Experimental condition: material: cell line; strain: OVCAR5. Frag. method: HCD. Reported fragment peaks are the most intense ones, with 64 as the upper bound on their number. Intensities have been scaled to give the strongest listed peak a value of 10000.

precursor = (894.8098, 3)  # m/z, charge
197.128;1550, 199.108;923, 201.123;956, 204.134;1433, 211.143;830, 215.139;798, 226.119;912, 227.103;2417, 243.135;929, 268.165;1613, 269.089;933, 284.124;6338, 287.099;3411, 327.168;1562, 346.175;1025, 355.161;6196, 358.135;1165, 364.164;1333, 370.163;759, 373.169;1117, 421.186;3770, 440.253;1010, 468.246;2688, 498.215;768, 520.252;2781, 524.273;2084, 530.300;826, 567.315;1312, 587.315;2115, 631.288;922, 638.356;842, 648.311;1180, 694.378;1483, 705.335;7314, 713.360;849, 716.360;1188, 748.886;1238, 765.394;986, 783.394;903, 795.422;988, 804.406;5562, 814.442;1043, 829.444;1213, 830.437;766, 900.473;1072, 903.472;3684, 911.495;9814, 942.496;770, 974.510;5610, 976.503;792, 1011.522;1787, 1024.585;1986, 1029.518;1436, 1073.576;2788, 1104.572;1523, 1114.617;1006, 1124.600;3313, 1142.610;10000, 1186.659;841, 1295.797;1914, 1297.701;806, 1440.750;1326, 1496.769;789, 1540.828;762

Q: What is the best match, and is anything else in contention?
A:
  PPTLN[Deamidated]GITFSIPEGALVAVVGQVGC[Carbamidomethyl]GK 0.99

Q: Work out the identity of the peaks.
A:
  197.128 int TL-H2O
  199.108 int PT
  201.123 int SI
  204.134 y2
  211.143 int IP
  215.139 int TL
  227.103 int PE
  268.165 a3
  284.124 int PEG
  355.161 int PEGA
  364.164 y3
  421.186 y4
  468.246 int PEGAL
  520.252 y5
  524.273 b5
  567.315 int PEGALV
  631.288 y6-NH3
  648.311 y6
  694.378 b7
  705.335 y7
  795.422 b8
  804.406 y8
  903.472 y9
  942.496 b9
  974.510 y10
  1011.522 b10-H2O
  1029.518 b10
  1073.576 y11
  1114.617 a11
  1124.600 b11-H2O
  1142.610 b11
  1186.659 y12
  1297.701 y14-NH3
  1496.769 b15
  1540.828 y16

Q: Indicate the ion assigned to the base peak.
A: That peak, m/z 1142.610, is b11: the first 11 residues (PPTLNGITFSI), charge 1+.

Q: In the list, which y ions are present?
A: y2, y3, y4, y5, y6, y7, y8, y9, y10, y11, y12 and y16.

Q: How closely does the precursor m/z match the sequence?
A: Error -0.8 ppm vs. calculated m/z 894.8106.